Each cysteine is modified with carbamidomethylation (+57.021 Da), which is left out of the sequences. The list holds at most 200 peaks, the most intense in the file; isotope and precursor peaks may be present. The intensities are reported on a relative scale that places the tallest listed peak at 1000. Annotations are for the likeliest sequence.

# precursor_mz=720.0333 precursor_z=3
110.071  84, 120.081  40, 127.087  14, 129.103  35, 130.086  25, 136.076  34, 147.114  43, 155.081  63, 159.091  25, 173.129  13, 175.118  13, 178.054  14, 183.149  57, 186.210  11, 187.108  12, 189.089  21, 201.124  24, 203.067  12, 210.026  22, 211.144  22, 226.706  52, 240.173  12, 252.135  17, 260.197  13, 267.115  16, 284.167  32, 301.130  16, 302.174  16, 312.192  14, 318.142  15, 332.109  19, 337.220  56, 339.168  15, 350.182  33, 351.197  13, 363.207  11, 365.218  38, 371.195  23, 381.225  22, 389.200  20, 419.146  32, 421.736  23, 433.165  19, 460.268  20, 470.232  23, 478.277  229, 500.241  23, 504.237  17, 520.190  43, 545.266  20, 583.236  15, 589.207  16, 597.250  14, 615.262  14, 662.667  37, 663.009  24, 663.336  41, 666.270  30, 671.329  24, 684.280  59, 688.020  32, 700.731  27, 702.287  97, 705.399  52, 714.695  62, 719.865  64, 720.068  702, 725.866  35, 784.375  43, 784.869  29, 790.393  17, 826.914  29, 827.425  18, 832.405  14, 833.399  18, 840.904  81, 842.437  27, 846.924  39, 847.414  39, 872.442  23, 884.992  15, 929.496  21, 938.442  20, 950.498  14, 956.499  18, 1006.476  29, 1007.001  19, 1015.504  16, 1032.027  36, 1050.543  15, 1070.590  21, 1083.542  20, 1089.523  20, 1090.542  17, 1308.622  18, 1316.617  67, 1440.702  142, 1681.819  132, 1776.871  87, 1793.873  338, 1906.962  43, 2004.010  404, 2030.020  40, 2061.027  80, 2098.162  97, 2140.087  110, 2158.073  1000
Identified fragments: 147.11 is y1 +K, 284.17 is y2 +H, 381.23 is y3 +P, 478.28 is y4 +P, 705.40 is y7 +GGI, 421.74 is y8++ +H, 929.50 is y9 +S, 1089.52 is y10 +C, 545.27 is y10++, 725.87 is y13++ +TFL, 846.92 is y15++ +NQ, 1793.87 is y16 +T, 1906.96 is y17 +I, 2004.01 is y18 +P, 2061.03 is y19 +G, 155.08 is b2 +PG, 252.14 is b3 +P, 365.22 is b4 +I, 1316.62 is b12, 784.38 is b15++ +HGG, 840.90 is b16++ +I, 129.10 is y1-H2O, 130.09 is y1-NH3, 460.27 is y4-H2O, 1776.87 is y16-NH3, 832.41 is b16-NH3++, 127.09 is a2, 337.22 is a4, 2158.07 is prec, 312.19 is int PIT, 110.07 is immonium H, 120.08 is immonium F
Peptide: PGPITNQTFLCSHGGIPPHK
ID confidence: very high, 99%
Intensity explained: 51%
Bond coverage: 15 of 19
Protein: Ubiquitin carboxyl-terminal hydrolase 20 (USP20, Q9Y2K6)
Location: 726-745
Observed mass: 2157.078 Da
Peptide ends: one end was not made by the enzyme

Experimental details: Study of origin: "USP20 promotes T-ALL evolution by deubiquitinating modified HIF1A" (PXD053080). Organism(s): Homo sapiens. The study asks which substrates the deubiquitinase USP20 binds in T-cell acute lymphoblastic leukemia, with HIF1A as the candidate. Sample details: material: cell lysate immunoprecipitate; genotype: USP20-Flag overexpression; treatment: anti-Flag (USP20-Flag) pull-down. The protease used was trypsin. Source instrument: Orbitrap Exploris 480. Fragment peaks have been charge-reduced to 1+ wherever their charge could be determined.